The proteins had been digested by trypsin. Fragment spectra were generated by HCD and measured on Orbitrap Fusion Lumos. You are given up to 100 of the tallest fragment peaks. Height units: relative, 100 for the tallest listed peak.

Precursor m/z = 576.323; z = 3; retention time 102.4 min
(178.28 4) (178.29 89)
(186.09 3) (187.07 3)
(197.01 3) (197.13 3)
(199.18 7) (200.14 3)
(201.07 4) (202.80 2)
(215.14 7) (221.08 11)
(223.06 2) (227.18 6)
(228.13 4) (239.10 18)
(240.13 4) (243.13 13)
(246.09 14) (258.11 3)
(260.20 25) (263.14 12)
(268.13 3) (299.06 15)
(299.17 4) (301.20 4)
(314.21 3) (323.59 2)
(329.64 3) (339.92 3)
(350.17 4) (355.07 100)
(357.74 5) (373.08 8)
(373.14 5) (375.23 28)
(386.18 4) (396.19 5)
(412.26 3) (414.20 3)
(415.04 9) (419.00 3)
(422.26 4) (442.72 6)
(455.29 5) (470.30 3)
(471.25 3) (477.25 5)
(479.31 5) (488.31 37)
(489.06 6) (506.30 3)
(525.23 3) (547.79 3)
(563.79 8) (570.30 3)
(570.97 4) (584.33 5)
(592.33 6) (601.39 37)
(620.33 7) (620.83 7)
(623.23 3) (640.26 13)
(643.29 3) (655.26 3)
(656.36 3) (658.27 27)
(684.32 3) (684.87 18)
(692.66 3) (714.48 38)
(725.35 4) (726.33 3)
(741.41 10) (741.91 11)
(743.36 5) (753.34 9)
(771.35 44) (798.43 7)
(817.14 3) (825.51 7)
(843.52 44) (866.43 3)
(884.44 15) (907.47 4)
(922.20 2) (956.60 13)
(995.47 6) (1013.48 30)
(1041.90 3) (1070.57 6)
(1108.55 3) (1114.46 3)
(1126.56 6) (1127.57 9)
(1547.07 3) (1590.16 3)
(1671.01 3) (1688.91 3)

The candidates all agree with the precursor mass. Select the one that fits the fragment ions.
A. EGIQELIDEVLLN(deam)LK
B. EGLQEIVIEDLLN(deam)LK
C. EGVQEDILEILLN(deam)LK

C

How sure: 99%
Matched peaks: 260.20 [y2]; 375.23 [y3]; 488.31 [y4]; 601.39 [y5]; 301.20 [y5++]; 714.48 [y6]; 357.74 [y6++]; 843.52 [y7]; 422.26 [y7++]; 956.60 [y8]; 187.07 [b2]; 414.20 [b4]; 658.27 [b6]; 771.35 [b7]; 884.44 [b8]; 1013.48 [b9]; 1126.56 [b10]; 470.30 [y4-H2O]; 825.51 [y7-H2O]; 268.13 [b3-H2O]; 396.19 [b4-H2O]; 525.23 [b5-H2O]; 640.26 [b6-H2O]; 753.34 [b7-H2O]; 866.43 [b8-H2O]; 995.47 [b9-H2O]; 1108.55 [b10-H2O]; 743.36 [a7]; 199.18 [int(IL-CO)]; 200.14 [int(VQ-CO)]; 215.14 [int(LE-CO)]; 227.18 [int(IL)]; 228.13 [int(VQ)]; 243.13 [int(LE)]; 258.11 [int(QE)]; 373.14 [int(QED)]; 455.29 [int(ILLN(deam))]; 471.25 [int(EDIL)]; 1127.57 [b10 13C]